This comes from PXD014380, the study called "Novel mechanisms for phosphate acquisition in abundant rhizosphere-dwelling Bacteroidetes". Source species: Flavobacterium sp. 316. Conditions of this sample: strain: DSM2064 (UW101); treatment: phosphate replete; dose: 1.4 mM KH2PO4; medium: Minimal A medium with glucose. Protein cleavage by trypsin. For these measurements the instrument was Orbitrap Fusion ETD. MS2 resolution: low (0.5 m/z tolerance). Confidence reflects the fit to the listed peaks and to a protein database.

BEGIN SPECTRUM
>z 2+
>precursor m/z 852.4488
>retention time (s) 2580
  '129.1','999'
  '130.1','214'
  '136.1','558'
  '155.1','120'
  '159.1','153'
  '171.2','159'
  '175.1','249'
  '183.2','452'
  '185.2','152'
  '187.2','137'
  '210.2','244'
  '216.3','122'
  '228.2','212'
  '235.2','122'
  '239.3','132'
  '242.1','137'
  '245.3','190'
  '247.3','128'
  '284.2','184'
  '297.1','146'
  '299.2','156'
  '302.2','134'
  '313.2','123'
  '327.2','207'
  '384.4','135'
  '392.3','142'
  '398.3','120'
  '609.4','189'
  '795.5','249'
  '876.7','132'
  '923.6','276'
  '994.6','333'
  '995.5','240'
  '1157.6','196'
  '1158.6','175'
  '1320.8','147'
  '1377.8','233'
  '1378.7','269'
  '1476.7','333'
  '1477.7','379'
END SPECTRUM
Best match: KVVGYYAQWSIYAR
Reliability: almost certain
PTMs: none
Backbone bonds with an ion: 9 of 13
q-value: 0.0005
Neutral mass: 1702.883 Da
Identified fragments: 175.1 = y1; 609.4 = y5; 795.5 = y6; 923.6 = y7; 994.6 = y8; 1157.6 = y9; 1320.8 = y10; 1377.8 = y11; 1476.7 = y12; 228.2 = b2; 327.2 = b3; 384.4 = b4; 392.3 = y3-NH3; 210.2 = b2-H2O; 299.2 = a3; 136.1 = Y immonium; 159.1 = W immonium; 995.5 = y8 isotope; 1158.6 = y9 isotope; 1477.7 = y12 isotope